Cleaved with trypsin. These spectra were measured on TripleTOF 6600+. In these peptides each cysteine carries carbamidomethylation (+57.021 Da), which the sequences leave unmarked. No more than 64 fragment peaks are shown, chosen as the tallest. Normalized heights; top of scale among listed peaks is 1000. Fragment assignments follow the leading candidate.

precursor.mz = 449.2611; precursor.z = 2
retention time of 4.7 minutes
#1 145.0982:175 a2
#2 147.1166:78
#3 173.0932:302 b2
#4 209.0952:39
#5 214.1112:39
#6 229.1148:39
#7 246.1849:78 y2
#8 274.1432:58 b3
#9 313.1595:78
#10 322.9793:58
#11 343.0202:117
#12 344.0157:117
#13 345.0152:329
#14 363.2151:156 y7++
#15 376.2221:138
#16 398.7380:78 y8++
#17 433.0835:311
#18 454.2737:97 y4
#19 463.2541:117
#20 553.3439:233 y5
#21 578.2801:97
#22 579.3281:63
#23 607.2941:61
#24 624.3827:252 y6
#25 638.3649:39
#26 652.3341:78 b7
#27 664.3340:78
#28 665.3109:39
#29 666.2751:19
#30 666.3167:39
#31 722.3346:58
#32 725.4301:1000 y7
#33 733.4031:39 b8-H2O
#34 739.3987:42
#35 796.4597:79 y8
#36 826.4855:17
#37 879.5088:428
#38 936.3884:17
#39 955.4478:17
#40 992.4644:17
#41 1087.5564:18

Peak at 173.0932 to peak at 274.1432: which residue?
The observed gap, 101.0500, agrees with the residue mass of threonine (T), 101.0477.

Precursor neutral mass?
The value is 896.508 Da, the product of (m/z − 1.00728) and 2.

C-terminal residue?
The residue is lysine (K).

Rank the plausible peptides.
TATAVAHVK (0.99)